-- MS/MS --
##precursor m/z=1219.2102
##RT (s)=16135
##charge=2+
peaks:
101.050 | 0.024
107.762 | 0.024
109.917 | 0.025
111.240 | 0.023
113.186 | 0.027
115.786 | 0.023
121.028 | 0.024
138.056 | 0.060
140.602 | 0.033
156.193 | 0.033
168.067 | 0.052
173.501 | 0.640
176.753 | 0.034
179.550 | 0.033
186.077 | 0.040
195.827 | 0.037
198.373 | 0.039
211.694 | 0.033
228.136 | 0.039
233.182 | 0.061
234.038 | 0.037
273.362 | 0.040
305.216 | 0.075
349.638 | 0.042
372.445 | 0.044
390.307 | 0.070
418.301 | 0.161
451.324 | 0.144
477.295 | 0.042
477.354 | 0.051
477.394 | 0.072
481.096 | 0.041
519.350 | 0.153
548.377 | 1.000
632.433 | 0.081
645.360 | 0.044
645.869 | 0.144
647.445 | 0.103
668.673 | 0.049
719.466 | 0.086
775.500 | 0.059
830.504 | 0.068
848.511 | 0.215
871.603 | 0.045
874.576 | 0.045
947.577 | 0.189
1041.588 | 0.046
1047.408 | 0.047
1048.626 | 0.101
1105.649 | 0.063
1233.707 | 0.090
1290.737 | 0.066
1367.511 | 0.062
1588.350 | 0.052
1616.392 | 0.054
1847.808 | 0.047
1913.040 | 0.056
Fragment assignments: 451.32 -> y1, 548.38 -> y2, 647.45 -> y3, 775.50 -> y5, 874.58 -> y6, 418.30 -> b1, 519.35 -> b2, 632.43 -> b3, 719.47 -> b4, 848.51 -> b5, 947.58 -> b6, 1048.63 -> b7, 1105.65 -> b8, 1233.71 -> b9, 1290.74 -> b10, 830.50 -> b5-H2O, 390.31 -> a1, 228.14 -> int VGA, 305.22 -> tag ion
Peptide candidates:
#1 (tmtpro)-LTLSEVTGQGLC(cam)VGAVPK(tmtpro) - very high
Modifications: a TMTpro tag on the N-terminus, carbamidomethylation on C12 and a TMTpro tag on K18 | Calculated mass: 2436.3907 Da | Precursor error: +6.2 ppm | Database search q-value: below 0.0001 | Measured neutral mass: 2436.406 Da | Order not shown by the fragments: L11-C12, G14-A15

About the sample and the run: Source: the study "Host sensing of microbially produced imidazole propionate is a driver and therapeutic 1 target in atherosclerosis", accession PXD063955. Sample origin: Mus musculus. For digestion, trypsin was used. Instrument: Orbitrap Fusion, HCD.